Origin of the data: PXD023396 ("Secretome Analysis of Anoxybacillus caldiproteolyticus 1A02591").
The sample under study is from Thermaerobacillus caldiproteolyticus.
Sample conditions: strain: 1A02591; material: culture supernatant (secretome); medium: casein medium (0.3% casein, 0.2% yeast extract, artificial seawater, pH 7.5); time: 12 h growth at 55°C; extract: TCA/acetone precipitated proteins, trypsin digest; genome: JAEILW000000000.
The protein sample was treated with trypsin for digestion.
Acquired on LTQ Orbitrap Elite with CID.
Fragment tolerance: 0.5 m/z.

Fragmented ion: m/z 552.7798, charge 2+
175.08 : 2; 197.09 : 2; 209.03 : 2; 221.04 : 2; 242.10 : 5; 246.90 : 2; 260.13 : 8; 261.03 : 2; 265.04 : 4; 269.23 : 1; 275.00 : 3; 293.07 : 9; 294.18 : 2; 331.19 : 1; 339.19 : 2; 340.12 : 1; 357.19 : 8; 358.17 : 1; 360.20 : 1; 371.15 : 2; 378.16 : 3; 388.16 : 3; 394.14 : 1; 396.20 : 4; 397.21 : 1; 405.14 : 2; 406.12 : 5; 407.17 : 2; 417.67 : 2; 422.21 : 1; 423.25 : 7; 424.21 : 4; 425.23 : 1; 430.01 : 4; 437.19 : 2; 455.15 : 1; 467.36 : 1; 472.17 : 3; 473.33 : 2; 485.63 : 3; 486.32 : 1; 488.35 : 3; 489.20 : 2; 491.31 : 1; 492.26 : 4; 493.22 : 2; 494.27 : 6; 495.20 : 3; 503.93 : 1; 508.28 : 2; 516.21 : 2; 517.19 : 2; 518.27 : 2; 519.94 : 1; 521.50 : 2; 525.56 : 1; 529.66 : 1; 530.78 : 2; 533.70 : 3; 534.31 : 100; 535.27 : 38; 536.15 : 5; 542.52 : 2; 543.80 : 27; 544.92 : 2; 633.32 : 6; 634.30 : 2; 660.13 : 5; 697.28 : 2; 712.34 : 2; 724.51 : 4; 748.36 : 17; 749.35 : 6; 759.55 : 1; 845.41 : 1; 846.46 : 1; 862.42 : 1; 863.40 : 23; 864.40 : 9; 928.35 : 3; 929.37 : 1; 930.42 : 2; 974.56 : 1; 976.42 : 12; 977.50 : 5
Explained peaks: y1 +R at 175.08; y3 +TE at 405.14; y4 +E at 534.31; y5 +V at 633.32; y6 +D at 748.36; y7 +N[Deamidated] at 863.40; y8 +L at 976.42; b2 +KL at 242.10; b3 +N[Deamidated] at 357.19; b4 +D at 472.17; y3-NH3 at 388.16; y4-NH3 at 517.19; b3-H2O at 339.19; p-H2O^2 at 543.80; b3 M+1 at 358.17; y4 M+1 at 535.27; y5 M+1 at 634.30; y6 M+1 at 749.35; y7 M+1 at 864.40; y8 M+1 at 977.50
Candidate sequences: {"KLN[Deamidated]DVETER": "99%"}
Mods: deamidation on N3
Formula: C45H77N13O19
Theoretical neutral mass: 1103.5459 Da
Cleavages seen: 7 of 8
Protein: Porphobilinogen deaminase (hemC, A0A7W0BZ25)
Residues: 217-225
Stretches of unproven order: T7-E8